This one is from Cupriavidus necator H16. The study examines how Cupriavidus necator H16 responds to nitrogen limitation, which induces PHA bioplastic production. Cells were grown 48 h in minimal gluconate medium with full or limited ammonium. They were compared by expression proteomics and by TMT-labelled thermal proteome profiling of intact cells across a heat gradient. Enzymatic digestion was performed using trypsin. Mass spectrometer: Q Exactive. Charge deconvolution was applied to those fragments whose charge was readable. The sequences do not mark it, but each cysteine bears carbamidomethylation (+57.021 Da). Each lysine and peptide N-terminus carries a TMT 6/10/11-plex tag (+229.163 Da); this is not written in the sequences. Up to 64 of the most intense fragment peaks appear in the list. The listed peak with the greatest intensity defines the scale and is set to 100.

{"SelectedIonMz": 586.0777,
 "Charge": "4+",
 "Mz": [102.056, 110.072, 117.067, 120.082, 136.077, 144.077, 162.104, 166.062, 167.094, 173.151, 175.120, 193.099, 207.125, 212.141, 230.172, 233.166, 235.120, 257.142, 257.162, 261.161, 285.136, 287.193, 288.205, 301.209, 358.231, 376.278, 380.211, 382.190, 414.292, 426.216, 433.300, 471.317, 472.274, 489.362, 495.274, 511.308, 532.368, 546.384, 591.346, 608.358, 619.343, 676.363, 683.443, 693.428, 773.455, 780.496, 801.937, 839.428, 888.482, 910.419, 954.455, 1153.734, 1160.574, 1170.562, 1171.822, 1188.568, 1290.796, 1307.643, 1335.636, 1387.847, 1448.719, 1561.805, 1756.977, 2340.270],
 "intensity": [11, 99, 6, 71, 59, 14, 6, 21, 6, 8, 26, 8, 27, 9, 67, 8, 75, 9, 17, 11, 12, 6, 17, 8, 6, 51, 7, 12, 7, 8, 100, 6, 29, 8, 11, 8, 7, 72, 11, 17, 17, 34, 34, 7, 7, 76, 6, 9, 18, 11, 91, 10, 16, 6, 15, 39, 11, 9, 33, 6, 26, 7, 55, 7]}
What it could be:
- GAGGFGYDPHFLLPHLGK: 0.99
Modifications: only the fixed ones | Mass error: +1.4 ppm | Share of listed intensity explained: 79% | Backbone bonds with an ion: 16 of 17 | Organism: Cupriavidus necator
Identified fragments: immonium H = 110.072, immonium F = 120.082, immonium Y = 136.077, int(PH-CO) = 207.125, tag ion = 230.172, int(FL-CO) = 233.166, int(PH) = 235.120, int(HF-CO) = 257.142, int(FL) = 261.161, int(HF) = 285.136, b_1+ = 287.193, b_2+ = 358.231, y_1+ = 376.278, int(PHF) = 382.190, y_2+ = 433.300, b_4+ = 472.274, int(PHFL) = 495.274, int(HFLL) = 511.308, y_3+ = 546.384, a_5+ = 591.346, int(PHFLL) = 608.358, b_5+ = 619.343, b_6+ = 676.363, y_4+ = 683.443, y_5+ = 780.496, b_7+ = 839.428, b_8+ = 954.455, y_8+ = 1153.734, a_10+ = 1160.574, b_10-H2O+ = 1170.562, b_10+ = 1188.568, y_9+ = 1290.796, a_11+ = 1307.643, b_11+ = 1335.636, y_10+ = 1387.847, b_12+ = 1448.719, b_13+ = 1561.805